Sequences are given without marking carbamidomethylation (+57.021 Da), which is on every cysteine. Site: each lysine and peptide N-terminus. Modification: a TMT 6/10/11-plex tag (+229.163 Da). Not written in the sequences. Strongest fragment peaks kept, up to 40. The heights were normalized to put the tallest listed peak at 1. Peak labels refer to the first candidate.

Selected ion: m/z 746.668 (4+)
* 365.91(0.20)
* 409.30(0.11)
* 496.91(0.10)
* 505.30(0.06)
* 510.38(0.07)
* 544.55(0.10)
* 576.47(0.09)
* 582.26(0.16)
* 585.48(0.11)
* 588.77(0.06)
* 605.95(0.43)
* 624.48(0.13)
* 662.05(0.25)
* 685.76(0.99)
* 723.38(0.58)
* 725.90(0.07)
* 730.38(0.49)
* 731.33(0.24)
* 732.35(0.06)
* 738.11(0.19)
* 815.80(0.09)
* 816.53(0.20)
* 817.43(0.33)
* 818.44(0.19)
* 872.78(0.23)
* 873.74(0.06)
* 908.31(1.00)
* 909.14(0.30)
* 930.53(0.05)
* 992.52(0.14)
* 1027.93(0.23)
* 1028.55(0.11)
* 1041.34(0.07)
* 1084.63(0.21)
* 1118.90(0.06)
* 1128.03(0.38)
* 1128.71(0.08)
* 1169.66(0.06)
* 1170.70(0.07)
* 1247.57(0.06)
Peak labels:
505.30	y2 +EK
730.38	y4 +PQ
365.91	y4++
817.43	y5 +S
409.30	y5++
930.53	y6 +L
1169.66	y9 +PAA
585.48	y9++
510.38	b5++
815.80	b12++
872.78	b13++ +I
908.31	b14++ +A
992.52	b16++ +PA
1027.93	b17++ +A
1128.03	b19++ +LS
731.33	y4 iso1
818.44	y5 iso1
Proposed peptide: TDKTDEPVSGAAIAPAALSPQEK (prob. 90%)
Modifications: only the fixed ones
Explained intensity: 47%
Backbone bonds with an ion: 9 of 22
Protein match: Tensin 1 (Tns1, A0A8I6A656)
Organism: Rattus norvegicus
Measured neutral mass: 2982.643 Da
Stretches of unproven order: T1-D5, E6-A12, P15-A16, P20-Q21, E22-K23

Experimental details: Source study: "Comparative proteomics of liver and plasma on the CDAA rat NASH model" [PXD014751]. The sample was sourced from Rattus norvegicus. Conditions of this sample: strain: Han Wistar (RjHan:WI); time: 12 weeks on diet; diet: CDAA and CSAA animals mixed in one TMT plex. Peptides were produced with trypsin as the protease. Tandem mass spectra were obtained on Orbitrap Fusion Lumos by means of CID fragmentation. Fragment tolerance: 0.5 m/z.